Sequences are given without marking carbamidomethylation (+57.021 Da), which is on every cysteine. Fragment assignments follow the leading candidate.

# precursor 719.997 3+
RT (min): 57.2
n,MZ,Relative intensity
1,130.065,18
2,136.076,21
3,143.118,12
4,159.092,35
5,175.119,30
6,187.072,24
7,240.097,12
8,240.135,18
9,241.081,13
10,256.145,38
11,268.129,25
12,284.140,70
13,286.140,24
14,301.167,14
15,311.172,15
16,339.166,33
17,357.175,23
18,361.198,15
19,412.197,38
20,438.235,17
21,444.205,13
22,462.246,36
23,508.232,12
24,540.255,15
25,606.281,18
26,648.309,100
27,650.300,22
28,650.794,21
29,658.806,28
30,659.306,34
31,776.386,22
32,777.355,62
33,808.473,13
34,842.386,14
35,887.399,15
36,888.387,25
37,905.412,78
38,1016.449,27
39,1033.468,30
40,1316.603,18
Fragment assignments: 648.309 [y5]; 905.412 [y7]; 284.140 [PW internal]; 777.355 [y6]; 412.197 [PWQ internal]; 256.145 [PW-CO internal]; 462.246 [y3]; 159.092 [W immonium]; 659.306 [y10++ isotope]; 339.166 [b4-H2O]; 1033.468 [y8]; 175.119 [y1]; 658.806 [y10++]; 1016.449 [y8-NH3]; 888.387 [y7-NH3]; 268.129 [b3-H2O]; 187.072 [b2]; 286.140 [b3]; 357.175 [b4]; 1316.603 [y10]; 438.235 [b5-H2O]; 361.198 [y2]; 540.255 [PWQQ internal]; 887.399 [y7-H2O]; 842.386 [b9]; 444.205 [y7-H2O++]; 508.232 [y8-H2O++]
Rank 1: EGVAVEEGAPWQQEGETWR
ID confidence: high
Cleavages seen: 11 of 18; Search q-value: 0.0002; Observed mass: 2156.969 Da; Order taken from the database: E1-G2, V5-A9, P10-W11, G15-E16

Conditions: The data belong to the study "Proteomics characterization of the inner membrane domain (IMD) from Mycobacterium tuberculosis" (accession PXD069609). Source organism: Mycobacterium tuberculosis TBR27. Conditions of this sample: material: inner membrane domain fraction; medium: Middlebrook 7H9 with OADC. Digestion: trypsin. For these measurements the instrument was Q Exactive.